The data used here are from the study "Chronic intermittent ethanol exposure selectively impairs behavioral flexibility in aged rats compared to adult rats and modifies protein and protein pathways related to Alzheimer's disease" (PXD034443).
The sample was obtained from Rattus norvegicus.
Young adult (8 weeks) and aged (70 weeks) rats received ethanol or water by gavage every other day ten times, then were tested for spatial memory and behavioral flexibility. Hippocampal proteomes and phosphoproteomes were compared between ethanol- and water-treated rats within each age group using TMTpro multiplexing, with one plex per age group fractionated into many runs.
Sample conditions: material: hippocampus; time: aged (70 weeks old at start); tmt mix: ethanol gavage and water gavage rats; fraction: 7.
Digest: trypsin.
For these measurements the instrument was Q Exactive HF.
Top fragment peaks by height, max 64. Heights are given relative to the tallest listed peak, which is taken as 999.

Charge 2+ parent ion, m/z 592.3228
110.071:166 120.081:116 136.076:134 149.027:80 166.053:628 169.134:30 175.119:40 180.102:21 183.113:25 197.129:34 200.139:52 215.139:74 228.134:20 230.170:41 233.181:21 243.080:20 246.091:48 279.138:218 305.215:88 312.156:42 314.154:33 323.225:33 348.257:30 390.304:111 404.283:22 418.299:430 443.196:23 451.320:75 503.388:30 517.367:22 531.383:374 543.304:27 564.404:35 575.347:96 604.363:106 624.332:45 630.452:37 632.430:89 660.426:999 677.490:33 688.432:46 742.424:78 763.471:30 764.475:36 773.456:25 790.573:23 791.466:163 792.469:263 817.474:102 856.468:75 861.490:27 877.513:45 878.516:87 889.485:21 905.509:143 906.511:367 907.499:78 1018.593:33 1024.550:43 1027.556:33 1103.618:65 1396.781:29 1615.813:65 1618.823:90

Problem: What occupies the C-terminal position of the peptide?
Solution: That is methionine (M).

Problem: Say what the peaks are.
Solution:
166.053 y1
279.138 y2
418.299 b1
531.383 b2
660.426 b3
791.466 b4
905.509 b5
1018.593 b6
215.139 y2-CH4SO
773.456 b4-H2O
390.304 a1
503.388 a2
632.430 a3
763.471 a4
877.513 a5
200.139 int. NL-CO
228.134 int. NL
246.091 int. MN
305.215 tag ion

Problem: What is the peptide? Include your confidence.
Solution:
- (+304.21)-LLEMNLM(+15.99) (0.99)

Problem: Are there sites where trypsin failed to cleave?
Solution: Zero.

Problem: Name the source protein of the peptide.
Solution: Clathrin heavy chain 1 (Cltc, P11442), residues 584 to 590.

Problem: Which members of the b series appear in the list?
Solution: b1, b2, b3, b4, b5 and b6.